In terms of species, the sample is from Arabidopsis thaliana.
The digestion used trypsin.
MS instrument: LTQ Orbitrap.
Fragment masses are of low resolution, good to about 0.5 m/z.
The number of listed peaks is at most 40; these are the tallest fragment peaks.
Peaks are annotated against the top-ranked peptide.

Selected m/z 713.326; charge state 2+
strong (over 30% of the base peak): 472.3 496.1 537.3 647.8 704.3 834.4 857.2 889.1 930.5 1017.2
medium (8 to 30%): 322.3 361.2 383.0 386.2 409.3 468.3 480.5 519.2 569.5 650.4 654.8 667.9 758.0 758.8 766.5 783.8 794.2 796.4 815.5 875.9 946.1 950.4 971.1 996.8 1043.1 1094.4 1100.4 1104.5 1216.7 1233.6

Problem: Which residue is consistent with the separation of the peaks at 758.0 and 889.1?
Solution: Taking the difference yields 131.1, in agreement with methionine (M), residue mass 131.0.

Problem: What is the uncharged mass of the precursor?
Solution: From (m/z − 1.00728) × 2 we get 1424.637 Da.

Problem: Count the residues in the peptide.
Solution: A total of 13 residues.

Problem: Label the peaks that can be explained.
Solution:
ion	m/z
y3+ +SFR	409.3
y5+ +GA	537.3
y8+ +DFM	930.5
b4+	383.0
b5+ +I	496.1
b7+ +DF	758.0
b8+ +M	889.1
b9+ +G	946.1
b10+ +A	1017.2
b11+ +S	1104.5
y5-H2O+	519.2
precursor-H2O++	704.3

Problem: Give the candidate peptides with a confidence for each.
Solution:
- (-17.03)-QAEAIDFMGASFR: 99%

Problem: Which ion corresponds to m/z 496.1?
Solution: The peak at m/z 496.1 comes from b5+, that is, the first 5 residues (QAEAI), charge 1+.

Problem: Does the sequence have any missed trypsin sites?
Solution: No, none.